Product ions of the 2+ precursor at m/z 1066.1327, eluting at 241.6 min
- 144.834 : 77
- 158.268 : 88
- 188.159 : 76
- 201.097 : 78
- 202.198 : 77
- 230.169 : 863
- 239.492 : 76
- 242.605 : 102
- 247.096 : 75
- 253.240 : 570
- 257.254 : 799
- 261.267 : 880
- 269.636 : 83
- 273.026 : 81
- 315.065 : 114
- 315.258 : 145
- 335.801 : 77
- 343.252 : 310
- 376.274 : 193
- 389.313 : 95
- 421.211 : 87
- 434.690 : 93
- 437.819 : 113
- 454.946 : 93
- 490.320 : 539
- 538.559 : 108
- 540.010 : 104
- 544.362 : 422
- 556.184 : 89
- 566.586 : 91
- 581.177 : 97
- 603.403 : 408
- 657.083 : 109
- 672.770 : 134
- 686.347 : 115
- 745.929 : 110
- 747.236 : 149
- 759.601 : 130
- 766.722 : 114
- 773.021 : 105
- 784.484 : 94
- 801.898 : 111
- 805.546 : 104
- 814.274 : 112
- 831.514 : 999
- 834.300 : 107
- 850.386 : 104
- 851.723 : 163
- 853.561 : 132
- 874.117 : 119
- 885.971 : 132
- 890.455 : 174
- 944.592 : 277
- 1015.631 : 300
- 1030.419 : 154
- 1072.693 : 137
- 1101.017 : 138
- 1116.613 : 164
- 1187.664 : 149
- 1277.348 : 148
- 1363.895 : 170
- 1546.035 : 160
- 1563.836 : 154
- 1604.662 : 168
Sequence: [+229.1629]-LFIIDLAILEGC[+57.0215]PAK[+229.1629]
Match confidence: 70%
Runners-up: [+229.1629]-LFIIDLALLEGC[+57.0215]PAK[+229.1629] (confidence 30%)
Peak annotations (best match): cleaved tag (230.169) | a1 (315.258) | b1 (343.252) | y1 (376.274) | b2 (490.320) | y3 (544.362) | b3 (603.403) | b5 (831.514) | y6 (890.455) | b6 (944.592) | b7 (1015.631) | y8 (1116.613) | y9 (1187.664)

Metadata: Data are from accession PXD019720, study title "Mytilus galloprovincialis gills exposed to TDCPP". Organism(s): Mytilus galloprovincialis. Gill proteins extracted in urea/thiourea/CHAPS, pooled (4 gills), acetone-precipitated, reduced, alkylated, trypsin-digested, TMT6plex-labelled, high-pH reversed-phase fractionated (8 fractions); nanoLC-MS/MS on an LTQ Orbitrap Elite. Recorded for this sample: run type: fraction series; material: gills; mixed conditions: control, solvent control (acetone) and TDCPP 10 µg/L at 7 and 28 days; extract: high pH reversed-phase peptide fraction; fraction: fraction 8. Digestion of the proteins employed trypsin. These spectra were measured on LTQ Orbitrap Elite.